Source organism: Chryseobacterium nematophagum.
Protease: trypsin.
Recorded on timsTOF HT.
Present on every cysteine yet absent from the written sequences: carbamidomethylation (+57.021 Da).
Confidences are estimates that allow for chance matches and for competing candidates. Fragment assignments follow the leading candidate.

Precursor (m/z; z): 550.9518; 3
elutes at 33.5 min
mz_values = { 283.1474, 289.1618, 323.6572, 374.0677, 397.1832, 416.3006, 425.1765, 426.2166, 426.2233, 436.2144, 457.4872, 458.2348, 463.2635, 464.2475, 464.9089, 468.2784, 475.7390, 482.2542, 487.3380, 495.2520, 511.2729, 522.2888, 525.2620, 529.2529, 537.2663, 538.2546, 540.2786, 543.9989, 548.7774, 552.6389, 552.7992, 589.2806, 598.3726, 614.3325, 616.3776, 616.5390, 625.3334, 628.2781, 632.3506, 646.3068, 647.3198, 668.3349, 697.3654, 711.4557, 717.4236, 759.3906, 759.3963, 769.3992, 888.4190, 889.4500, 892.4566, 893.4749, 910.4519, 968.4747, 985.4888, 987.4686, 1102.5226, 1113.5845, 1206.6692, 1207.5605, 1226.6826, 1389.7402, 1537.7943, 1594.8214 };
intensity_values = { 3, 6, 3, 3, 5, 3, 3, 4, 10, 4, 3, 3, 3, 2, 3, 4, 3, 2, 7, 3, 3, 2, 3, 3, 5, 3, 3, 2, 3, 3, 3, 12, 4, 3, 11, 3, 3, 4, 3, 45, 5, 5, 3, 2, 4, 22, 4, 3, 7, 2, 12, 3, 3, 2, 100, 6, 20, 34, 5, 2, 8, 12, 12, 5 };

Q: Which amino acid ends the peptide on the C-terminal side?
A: R, arginine.

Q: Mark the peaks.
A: 289.1618 [y2 +NR], 426.2233 [y3 +H], 589.2806 [y4 +Y], 646.3068 [y5 +G], 323.6572 [y5^2+], 759.3906 [y6 +I], 985.4888 [y8 +PE], 1113.5845 [y9 +K], 1226.6826 [y10 +L], 1389.7402 [y11 +Y], 425.1765 [b4], 892.4566 [b8], 436.2144 [y7-NH3^2+], 548.7774 [y9-NH3^2+]

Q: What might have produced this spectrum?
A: GGFYLKPEIGYHNR
Certainty: firm, 99%
Competing matches: -